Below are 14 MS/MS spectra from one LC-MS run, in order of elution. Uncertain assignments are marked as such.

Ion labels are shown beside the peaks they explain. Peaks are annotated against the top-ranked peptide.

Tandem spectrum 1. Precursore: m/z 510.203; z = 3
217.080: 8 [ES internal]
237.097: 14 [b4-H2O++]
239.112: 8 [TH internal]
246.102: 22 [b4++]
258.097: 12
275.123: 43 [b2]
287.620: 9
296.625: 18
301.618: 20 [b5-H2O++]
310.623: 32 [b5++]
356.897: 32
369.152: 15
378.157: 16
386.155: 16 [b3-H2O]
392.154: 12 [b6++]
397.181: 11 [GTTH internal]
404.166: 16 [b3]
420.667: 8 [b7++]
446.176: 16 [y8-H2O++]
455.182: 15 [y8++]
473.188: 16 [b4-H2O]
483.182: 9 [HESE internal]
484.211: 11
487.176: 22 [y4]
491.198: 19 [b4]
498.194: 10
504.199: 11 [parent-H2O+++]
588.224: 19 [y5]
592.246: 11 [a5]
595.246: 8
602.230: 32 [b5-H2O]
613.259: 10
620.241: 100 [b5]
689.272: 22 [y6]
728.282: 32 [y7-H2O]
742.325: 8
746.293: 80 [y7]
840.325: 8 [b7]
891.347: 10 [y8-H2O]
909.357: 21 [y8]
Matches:
1. HHESEYGTTHSED 0.99

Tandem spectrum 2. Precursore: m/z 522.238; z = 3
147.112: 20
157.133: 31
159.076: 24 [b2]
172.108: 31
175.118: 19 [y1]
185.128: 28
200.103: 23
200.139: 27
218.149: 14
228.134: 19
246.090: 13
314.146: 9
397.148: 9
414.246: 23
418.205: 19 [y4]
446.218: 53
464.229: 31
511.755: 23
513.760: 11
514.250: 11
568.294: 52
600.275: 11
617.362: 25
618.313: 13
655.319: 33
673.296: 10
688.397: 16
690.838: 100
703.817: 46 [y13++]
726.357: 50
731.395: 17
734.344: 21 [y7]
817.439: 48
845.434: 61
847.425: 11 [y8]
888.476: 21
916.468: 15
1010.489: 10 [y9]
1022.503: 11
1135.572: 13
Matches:
1. SASDGHYISTQGEGR 0.90

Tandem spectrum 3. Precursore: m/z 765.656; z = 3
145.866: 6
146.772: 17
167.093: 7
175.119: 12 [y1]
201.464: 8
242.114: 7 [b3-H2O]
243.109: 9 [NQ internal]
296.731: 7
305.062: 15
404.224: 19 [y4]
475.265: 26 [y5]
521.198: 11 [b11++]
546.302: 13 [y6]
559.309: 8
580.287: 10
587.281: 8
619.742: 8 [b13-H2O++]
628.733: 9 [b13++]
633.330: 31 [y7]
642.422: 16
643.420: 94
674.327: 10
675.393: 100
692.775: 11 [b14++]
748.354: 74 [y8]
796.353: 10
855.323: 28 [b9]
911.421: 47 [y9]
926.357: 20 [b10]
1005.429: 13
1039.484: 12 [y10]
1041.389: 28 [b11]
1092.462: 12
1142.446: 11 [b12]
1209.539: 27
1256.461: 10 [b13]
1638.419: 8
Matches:
1. STAH[Carbamidomethyl]DGGGDADTNQYDSAAGATR 0.55
2. STAHDGGGD[Carbamidomethyl]ADTNQYDSAAGATR 0.05
3. STAHD[Carbamidomethyl]GGGDADTNQYDSAAGATR 0.05
Positional isomers that this scan does not fully resolve.

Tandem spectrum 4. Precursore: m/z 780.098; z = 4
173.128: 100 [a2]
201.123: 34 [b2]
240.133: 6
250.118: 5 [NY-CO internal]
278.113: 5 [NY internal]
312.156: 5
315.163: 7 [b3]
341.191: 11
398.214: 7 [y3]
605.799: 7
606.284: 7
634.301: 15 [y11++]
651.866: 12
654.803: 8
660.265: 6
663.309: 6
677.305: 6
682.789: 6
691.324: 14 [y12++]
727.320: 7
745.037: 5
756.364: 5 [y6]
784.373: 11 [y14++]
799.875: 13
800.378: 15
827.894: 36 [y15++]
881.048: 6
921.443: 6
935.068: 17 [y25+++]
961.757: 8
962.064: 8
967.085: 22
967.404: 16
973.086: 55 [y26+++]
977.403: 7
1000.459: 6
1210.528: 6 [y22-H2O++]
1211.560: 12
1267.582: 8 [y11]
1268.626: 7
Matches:
1. TVNYDSHDETDSVSSVNPDNGKDKDH[Carbamidomethyl]GK 0.25

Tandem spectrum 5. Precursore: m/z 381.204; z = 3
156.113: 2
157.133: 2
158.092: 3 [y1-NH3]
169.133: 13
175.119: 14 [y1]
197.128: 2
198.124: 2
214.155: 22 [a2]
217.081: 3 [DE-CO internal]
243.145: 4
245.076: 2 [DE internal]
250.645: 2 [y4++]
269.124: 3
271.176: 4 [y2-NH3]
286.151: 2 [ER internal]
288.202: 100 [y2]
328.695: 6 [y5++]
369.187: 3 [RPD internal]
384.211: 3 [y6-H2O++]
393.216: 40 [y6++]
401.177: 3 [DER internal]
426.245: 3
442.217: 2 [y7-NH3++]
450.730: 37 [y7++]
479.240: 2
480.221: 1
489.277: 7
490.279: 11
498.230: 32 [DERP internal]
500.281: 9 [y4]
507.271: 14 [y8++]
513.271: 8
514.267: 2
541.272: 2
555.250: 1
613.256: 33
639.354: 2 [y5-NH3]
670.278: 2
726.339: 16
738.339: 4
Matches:
1. [Carbamidomethyl]-ALDERPDIR 0.75

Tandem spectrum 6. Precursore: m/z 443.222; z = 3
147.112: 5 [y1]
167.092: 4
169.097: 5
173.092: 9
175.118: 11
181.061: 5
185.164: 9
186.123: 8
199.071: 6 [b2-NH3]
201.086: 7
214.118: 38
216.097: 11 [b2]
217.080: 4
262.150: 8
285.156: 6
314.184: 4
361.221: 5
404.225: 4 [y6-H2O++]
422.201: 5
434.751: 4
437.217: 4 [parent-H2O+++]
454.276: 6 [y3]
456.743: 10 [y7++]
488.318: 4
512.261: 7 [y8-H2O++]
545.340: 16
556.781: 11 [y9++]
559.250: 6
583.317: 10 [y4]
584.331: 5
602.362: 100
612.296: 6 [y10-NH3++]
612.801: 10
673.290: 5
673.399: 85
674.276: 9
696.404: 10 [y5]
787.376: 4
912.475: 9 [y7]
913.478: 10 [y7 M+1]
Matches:
1. SQAESEIEH[Carbamidomethyl]LK 0.70

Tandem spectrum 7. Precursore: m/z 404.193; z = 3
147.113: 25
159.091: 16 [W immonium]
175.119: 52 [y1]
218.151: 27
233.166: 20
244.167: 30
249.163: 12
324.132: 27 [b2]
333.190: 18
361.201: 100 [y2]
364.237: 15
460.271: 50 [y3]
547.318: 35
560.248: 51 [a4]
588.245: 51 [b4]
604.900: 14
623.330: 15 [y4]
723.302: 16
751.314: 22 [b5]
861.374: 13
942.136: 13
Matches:
1. EH[Carbamidomethyl]TYYVWR 0.40
2. [Carbamidomethyl]-EHTYYVWR 0.25
3. E[Carbamidomethyl]HTYYVWR 0.10
Positional isomers that this scan does not fully resolve.

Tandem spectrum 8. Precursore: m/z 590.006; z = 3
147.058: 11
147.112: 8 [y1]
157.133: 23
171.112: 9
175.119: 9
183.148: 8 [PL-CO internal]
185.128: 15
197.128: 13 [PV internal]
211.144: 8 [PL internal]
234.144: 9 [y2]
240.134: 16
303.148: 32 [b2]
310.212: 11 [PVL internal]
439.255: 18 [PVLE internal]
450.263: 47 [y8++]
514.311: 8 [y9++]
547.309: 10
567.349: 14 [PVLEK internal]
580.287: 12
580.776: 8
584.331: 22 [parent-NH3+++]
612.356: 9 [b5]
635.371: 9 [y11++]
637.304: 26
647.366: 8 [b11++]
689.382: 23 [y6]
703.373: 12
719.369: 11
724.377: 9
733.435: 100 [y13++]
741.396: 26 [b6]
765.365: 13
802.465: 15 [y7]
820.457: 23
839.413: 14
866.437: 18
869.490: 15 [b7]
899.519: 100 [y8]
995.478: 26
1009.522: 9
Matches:
1. [Carbamyl]-KMPVLEKPLVDQLSK 0.45

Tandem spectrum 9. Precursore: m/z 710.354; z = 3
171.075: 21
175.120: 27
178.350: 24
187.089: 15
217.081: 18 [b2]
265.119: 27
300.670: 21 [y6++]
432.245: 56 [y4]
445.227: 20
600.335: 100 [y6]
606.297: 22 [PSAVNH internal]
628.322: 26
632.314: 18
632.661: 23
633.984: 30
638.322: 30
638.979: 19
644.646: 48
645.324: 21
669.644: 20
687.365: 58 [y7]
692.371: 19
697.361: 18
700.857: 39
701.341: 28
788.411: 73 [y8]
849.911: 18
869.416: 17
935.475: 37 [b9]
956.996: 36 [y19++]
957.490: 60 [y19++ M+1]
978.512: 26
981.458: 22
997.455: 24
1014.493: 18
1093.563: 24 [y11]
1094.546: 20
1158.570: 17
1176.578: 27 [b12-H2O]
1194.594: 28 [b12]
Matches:
1. ESPSAVNHLTSAFTSPAPSTK 0.90

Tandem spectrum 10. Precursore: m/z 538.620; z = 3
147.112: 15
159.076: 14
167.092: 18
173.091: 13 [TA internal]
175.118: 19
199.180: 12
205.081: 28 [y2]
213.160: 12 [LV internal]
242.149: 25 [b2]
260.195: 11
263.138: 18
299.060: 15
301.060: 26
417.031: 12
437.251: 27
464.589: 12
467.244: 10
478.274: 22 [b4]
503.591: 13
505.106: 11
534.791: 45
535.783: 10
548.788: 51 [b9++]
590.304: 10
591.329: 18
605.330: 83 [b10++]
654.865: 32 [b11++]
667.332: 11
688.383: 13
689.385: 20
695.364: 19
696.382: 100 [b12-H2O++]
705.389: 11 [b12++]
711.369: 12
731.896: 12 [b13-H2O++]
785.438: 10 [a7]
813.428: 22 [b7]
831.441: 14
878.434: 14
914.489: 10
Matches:
1. IQVHPTHPWLVTAD 0.99

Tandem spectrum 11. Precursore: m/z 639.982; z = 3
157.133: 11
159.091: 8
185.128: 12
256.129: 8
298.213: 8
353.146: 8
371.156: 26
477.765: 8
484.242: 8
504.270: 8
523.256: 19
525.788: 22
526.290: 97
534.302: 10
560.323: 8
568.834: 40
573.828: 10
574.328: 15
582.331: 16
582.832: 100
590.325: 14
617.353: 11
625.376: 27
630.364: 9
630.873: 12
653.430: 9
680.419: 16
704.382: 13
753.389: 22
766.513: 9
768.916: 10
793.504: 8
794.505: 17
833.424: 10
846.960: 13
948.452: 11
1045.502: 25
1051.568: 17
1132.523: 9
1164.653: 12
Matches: no reliable match

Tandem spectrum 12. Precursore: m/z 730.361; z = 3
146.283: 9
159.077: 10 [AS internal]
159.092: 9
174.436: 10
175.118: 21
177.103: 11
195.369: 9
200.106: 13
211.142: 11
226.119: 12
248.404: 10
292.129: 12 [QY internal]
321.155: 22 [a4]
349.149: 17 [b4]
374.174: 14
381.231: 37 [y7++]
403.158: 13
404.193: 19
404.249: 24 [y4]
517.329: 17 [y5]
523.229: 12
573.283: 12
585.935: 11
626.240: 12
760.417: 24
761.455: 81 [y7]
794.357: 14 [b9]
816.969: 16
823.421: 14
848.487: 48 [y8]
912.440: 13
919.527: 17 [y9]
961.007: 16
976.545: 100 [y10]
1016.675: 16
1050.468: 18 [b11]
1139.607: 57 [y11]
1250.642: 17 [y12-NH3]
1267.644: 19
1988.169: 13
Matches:
1. GSGFMATAAQQYGASPFLSGLK 0.90

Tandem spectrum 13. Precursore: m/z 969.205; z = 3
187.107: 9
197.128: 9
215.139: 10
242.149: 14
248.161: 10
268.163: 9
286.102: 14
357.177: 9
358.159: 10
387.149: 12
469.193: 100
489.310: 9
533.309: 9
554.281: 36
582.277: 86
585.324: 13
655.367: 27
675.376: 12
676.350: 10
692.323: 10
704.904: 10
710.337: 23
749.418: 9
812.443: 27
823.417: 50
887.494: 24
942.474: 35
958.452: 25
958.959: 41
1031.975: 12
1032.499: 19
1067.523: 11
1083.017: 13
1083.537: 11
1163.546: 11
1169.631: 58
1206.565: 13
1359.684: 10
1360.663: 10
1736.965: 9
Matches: unassigned

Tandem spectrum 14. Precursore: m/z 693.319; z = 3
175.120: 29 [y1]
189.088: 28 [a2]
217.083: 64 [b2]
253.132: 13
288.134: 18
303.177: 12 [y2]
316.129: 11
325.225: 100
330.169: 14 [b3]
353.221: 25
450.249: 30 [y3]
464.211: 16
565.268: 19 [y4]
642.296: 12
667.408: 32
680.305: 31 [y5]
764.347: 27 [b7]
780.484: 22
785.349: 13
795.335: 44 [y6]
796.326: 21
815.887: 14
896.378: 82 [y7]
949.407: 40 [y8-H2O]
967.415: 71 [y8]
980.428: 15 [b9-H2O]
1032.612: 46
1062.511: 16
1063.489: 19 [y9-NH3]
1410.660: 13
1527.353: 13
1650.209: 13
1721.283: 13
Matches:
1. SELESAFYALATDDDFQR 0.99

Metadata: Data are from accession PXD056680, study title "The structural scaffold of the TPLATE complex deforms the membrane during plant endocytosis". The sample was sourced from Arabidopsis thaliana. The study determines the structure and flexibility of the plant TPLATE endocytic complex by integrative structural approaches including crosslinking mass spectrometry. For digestion, trypsin was used.